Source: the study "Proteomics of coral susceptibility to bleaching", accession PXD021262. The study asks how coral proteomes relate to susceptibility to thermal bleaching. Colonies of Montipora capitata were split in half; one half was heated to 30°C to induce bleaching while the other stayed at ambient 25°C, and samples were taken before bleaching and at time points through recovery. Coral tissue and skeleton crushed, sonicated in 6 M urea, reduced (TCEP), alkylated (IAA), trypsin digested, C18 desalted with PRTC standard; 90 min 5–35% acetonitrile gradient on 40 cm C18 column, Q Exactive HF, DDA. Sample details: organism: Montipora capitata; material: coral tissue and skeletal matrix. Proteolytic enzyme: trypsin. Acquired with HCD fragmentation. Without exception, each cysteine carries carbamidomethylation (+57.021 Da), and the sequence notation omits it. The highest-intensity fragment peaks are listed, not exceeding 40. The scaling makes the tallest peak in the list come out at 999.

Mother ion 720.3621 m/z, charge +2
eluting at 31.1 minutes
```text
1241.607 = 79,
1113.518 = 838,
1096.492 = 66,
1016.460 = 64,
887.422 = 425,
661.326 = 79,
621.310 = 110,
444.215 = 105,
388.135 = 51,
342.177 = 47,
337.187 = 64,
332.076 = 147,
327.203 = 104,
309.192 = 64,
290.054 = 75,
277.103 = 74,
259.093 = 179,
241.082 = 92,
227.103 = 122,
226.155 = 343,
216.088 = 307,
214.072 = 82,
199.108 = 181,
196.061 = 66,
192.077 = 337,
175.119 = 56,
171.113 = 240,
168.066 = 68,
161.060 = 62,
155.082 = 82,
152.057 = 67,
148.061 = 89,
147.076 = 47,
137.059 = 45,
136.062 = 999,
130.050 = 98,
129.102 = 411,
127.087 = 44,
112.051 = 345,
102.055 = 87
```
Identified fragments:
imm E: 102.055
a2: 171.113
y1: 175.119
b2: 199.108
b3-18: 309.192
b3: 327.203
y3-17: 342.177
y8^2: 444.215
y11^2: 621.310
y6: 661.326
y8: 887.422
y9: 1016.460
y10-17: 1096.492
y10: 1113.518
y11: 1241.607
Proposed peptide: TPKPEPESNTPSR (99%)
Modified residues: none | Chemical formula: C60H98N18O23 | Monoisotopic mass: 1438.7052 Da | Residues whose order the peaks leave open: T1-P2, P6-E7, S8-S12